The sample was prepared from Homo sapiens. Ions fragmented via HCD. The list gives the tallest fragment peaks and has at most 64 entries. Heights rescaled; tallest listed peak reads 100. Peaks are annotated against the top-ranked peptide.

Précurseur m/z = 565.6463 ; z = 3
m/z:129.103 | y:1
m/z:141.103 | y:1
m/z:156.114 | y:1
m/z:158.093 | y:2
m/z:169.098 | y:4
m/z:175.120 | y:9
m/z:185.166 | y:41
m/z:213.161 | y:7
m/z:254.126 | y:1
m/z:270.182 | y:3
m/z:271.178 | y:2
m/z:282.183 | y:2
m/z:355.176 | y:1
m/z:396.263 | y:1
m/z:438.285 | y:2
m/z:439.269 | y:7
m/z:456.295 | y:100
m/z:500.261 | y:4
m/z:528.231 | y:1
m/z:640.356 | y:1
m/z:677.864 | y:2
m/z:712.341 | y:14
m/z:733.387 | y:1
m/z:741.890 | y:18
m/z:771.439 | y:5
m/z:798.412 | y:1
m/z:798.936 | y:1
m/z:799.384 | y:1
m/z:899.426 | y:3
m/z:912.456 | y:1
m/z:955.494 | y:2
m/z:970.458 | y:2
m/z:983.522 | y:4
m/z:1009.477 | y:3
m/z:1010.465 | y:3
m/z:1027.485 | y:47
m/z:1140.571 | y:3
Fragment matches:
175.120 y1
456.295 y4
771.439 y7
983.522 y9
677.864 y12 2+
741.890 y14 2+
213.161 b2
270.182 b3
158.093 y1-NH3
271.178 y2-NH3
438.285 y4-H2O
439.269 y4-NH3
185.166 a2
141.103 int. PA-CO
169.098 int. PA
282.183 int. PAL
528.231 int. PDSLD
Putative peptide: VIGATNRPDSLDPALR
Match probability: 90%
Close rivals: nothing close
Monoisotopic mass: 1693.9111 Da
Share of listed intensity explained: 69%
Bond coverage: 7 of 15
Protein match: Nuclear valosin-containing protein-like (NVL, O15381)
Protein positions: 406-421
Taxon: Homo sapiens
Order taken from the database: V1-I2, T5-R7, P8-D9, S10-D12, P13-L15